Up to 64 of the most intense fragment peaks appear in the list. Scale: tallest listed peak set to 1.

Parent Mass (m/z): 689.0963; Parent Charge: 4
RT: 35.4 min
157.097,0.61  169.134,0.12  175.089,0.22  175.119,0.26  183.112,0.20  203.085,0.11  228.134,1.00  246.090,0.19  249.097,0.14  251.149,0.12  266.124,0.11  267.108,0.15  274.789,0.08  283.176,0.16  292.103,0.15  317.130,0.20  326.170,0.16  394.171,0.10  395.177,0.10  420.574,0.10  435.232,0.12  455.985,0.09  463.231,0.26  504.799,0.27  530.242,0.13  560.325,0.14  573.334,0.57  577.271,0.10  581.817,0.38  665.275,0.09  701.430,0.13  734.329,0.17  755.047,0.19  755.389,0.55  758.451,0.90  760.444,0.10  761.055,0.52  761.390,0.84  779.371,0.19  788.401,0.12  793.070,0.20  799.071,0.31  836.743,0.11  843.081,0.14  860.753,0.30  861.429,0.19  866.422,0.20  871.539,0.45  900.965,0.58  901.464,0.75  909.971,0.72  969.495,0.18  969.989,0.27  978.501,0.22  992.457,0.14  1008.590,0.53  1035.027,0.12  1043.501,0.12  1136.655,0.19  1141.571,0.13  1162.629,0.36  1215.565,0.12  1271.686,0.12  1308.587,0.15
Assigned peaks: 175.119 [y1 +R]; 573.334 [y5]; 701.430 [y6 +K]; 758.451 [y7 +G]; 871.539 [y8 +I]; 1008.590 [y9 +H]; 504.799 [y9^2+]; 1136.655 [y10 +Q]; 1035.027 [y19^2+]; 866.422 [y24^3+]; 157.097 [b2 +GV]; 228.134 [b3 +A]; 283.176 [GKP internal]; 326.170 [PVE internal]; 463.231 [PVEH internal]
Plausible peptides:
1) GVAM(ox)NPVEHPFGGGNHQHIGKPSTIR (confidence 70%)
2) GVAMNPVEHPFGGGNH(ox)QHIGKPSTIR (confidence 15%)
3) anything else (confidence 15%)
From protein: Large ribosomal subunit protein uL2 (RPL8, P62917) | Organism: Homo sapiens

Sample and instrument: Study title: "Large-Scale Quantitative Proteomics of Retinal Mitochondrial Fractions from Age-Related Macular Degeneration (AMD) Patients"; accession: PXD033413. Species: Homo sapiens. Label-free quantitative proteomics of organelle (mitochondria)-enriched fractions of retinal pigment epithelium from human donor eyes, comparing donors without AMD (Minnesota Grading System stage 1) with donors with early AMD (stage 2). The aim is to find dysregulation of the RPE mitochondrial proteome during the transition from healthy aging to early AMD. Conditions of this sample: material: retinal pigment epithelium, organelle-enriched fraction; clinical group: early AMD (Minnesota Grading System stage 2). For digestion, trypsin was used. Spectra from Orbitrap Fusion Lumos.